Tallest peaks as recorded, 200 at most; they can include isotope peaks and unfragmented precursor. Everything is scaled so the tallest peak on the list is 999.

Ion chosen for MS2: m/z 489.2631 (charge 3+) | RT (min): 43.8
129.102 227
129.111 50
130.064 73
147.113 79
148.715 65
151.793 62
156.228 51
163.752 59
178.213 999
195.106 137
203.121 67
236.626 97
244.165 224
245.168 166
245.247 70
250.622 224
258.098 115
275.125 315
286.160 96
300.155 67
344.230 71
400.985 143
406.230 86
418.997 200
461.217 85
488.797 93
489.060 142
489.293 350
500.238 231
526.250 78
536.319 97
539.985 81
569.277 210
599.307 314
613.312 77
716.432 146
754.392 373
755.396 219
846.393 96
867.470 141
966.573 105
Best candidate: HHPQVLSMK[GG]FK (confident)
PTMs: a diglycine remnant of ubiquitin on K9 | Theoretical neutral mass: 1464.7660 Da | Precursor mass error: +1.0 ppm | Source protein: Bifunctional purine biosynthesis protein ATIC (ATIC, P31939) | Organism: Homo sapiens | Order not fixed by the main ion series: P3-Q4, S7-M8, K9-F10
Ions assigned: 147.113: y1 | 536.319: y3 | 754.392: y5 | 867.470: y6 | 275.125: b2 | 500.238: b4 | 250.622: b4^2+ | 599.307: b5 | 300.155: b5^2+ | 129.102: y1-H2O | 461.217: internal SMK[GG] | 755.396: y5 isotope

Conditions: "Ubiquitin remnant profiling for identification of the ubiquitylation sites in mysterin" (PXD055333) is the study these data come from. The sample was obtained from Homo sapiens. Sample details: strain: HEK293T; material: cells; genotype: mysterin RING finger and RZ finger mutant (H4014N/H4509A) overexpression; extract: K-ε-GG ubiquitin remnant peptide enrichment. Cleavage enzyme: trypsin. Setup: Orbitrap Fusion Lumos, HCD.